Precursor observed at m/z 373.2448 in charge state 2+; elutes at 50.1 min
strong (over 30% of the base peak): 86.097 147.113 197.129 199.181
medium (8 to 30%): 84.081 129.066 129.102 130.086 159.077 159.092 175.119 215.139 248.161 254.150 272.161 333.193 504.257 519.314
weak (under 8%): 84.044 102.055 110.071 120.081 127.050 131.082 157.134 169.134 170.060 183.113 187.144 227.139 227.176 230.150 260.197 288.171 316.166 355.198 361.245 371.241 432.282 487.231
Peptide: IISALTK
Match confidence: 90%
Close rivals: SIALLTK (prob. 5%)
More than one sequence is compatible with the scan.
Mods: none; Elemental formula: C34H64N8O10; Monoisotopic mass: 744.4745 Da; Error: +0.7 ppm; Share of listed intensity explained: 73%; Cleavages seen: 5 of 6; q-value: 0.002; From protein: DUF4261 domain-containing protein (HMPREF0397_2040, D5RFQ5); Position in protein: 113-119; Taxon: Fusobacterium nucleatum; Residues the ladder does not order: none
Identified fragments for the leading candidate:
ion	m/z
y1	147.113
y2	248.161
y3	361.245
y4	432.282
y5	519.314
b2	227.176
y1-H2O	129.102
y1-NH3	130.086
y2-H2O	230.150
a2	199.181
SA-CO internal	131.082
SA internal	159.077
LT-CO internal	187.144
LT-H2O internal	197.129
LT internal	215.139
ISA-H2O internal	254.150
ISA internal	272.161
imm. K-NH3	84.081
imm. L/I	86.097

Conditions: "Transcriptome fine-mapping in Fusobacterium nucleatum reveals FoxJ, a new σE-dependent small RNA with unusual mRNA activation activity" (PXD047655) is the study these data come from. The material is from Fusobacterium nucleatum subsp. nucleatum ATCC 23726. The sample: strain: ATCC 23726; material: cells; genome: NZ_CP028109.1. The proteins were cleaved with trypsin. Data were collected with HCD fragmentation on Orbitrap Fusion.